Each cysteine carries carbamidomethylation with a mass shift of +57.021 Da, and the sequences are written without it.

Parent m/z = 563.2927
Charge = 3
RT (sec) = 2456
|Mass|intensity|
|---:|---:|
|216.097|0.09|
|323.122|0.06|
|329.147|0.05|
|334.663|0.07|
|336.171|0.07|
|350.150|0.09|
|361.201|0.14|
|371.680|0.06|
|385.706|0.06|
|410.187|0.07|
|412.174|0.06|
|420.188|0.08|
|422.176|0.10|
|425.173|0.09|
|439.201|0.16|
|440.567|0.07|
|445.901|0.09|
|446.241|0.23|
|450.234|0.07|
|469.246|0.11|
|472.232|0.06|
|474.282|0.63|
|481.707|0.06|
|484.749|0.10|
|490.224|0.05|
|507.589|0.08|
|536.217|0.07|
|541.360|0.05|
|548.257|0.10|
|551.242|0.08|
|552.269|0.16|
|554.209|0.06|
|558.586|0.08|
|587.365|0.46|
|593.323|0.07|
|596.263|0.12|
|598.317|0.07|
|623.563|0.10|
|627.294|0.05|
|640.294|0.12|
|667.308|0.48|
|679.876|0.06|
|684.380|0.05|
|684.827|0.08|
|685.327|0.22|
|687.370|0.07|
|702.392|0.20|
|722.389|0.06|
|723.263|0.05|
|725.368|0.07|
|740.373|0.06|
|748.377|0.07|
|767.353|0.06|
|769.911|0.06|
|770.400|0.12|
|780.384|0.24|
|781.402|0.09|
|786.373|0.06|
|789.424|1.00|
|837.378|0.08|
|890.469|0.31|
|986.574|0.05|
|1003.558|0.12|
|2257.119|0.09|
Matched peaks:
y6 789.42
y3 474.28
b8-H2O 667.31
y4 587.37
y7 890.47
b9-H2O 780.38
y5 702.39
y2 361.20
b7-H2O 596.26
y8 1003.56
internal GSA 216.10
y5-H2O 684.38
Peptide matches: {"IDSPGGSALTSDLIWR": 0.90}
Mods: none | Chemical formula: C74H118N20O25 | Theoretical neutral mass: 1686.8577 Da | Precursor mass error: -0.8 ppm | Share of listed intensity explained: 47% | Bonds covered: 7 of 15 | Measured neutral mass: 1686.856 Da | Order taken from the database: I1-A8, W15-R16

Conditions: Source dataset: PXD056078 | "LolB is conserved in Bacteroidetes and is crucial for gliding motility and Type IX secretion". The sample was sourced from Flavobacterium johnsoniae. The enzyme used for digestion was trypsin. Spectra were acquired on timsTOF Pro.